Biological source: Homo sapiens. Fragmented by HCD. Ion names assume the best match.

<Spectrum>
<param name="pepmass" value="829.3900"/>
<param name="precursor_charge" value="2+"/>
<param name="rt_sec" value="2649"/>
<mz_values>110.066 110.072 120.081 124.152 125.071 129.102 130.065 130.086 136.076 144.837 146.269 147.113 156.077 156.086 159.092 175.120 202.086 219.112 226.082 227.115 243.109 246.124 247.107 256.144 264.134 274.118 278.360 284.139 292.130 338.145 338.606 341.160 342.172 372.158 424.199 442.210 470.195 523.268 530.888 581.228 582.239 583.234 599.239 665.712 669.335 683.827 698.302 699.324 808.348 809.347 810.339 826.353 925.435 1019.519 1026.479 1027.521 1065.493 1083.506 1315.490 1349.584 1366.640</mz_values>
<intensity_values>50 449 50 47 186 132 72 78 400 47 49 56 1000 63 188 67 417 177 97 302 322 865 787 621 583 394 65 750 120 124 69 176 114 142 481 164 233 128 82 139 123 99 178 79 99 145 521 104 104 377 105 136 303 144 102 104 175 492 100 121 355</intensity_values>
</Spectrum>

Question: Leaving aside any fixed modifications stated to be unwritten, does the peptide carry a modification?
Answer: No, there is none to report.

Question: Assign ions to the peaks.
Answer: {"110.072": "H immonium", "136.076": "Y immonium", "156.077": "y1", "159.092": "W immonium", "227.115": "y2", "256.144": "PW-CO internal", "264.134": "a2", "274.118": "b2-H2O", "284.139": "PW internal", "292.130": "b2", "338.145": "y3-H2O", "341.160": "PWG internal", "372.158": "b3-NH3", "442.210": "PWGT internal", "470.195": "y4", "581.228": "y5-H2O", "599.239": "y5", "669.335": "PWGTVQ internal", "683.827": "y12++", "698.302": "y6", "808.348": "y7-H2O", "809.347": "y7-NH3", "826.353": "y7", "925.435": "y8", "1026.479": "y9", "1065.493": "y10-H2O", "1083.506": "y10", "1366.640": "y12"}

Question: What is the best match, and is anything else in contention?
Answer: QYPWGTVQVENEAH
Assignment confidence: 0.90

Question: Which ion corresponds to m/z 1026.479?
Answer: m/z 1026.479 = y9; the last 9 residues (TVQVENEAH), charge 1+.

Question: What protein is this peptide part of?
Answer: Septin-6 (SEPTIN6, Q14141), residues 255 to 268.